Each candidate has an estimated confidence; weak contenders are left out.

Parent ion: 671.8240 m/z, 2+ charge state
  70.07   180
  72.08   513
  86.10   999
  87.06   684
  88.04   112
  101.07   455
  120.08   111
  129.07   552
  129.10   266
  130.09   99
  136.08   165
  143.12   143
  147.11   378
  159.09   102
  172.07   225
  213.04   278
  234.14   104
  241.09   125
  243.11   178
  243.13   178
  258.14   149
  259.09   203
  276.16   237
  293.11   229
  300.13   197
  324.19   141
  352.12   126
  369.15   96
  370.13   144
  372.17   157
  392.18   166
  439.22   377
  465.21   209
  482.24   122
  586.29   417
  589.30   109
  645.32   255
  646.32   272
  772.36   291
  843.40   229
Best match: GANGSLAWFYEK
Confidence in the match: 99%
Mods: none | Chemical formula: C63H87N15O18 | Precursor mass error: -1.4 ppm | Matched intensity: 67% | Bond coverage: 9 of 11 | Protein match: Elongation factor 1-gamma (CNAG_00417, J9VLI9) | Protein's organism: Cryptococcus neoformans | Observed mass: 1341.633 Da | Order not fixed by the main ion series: G1-A2, S5-L6
Ion assignments: 86.10 = imm L/I | 87.06 = imm N | 129.07 = b(2) | 101.07 = a(2) | 586.29 = y(4) | 147.11 = y(1) | 439.22 = y(3) | 772.36 = y(5) | 129.10 = y(1)-18 | 276.16 = y(2) | 843.40 = y(6) | 293.11 = internal YE | 172.07 = internal NG | 300.13 = b(4) | 243.11 = b(3) | 136.08 = imm Y | 258.14 = y(2)-18 | 370.13 = b(5)-17 | 482.24 = b(6)-18 | 120.08 = imm F | 159.09 = imm W | 130.09 = y(1)-17 | 369.15 = b(5)-18

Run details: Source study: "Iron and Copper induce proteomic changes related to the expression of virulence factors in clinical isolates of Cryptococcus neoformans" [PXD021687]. Species of origin: Cryptococcus neoformans VNI. Sample conditions: strain: clinical isolate 2807 (VNI); material: cytoplasmic protein extract of yeast cells; medium: minimal medium. The protein sample was treated with trypsin for digestion. Recorded on Q Exactive HF.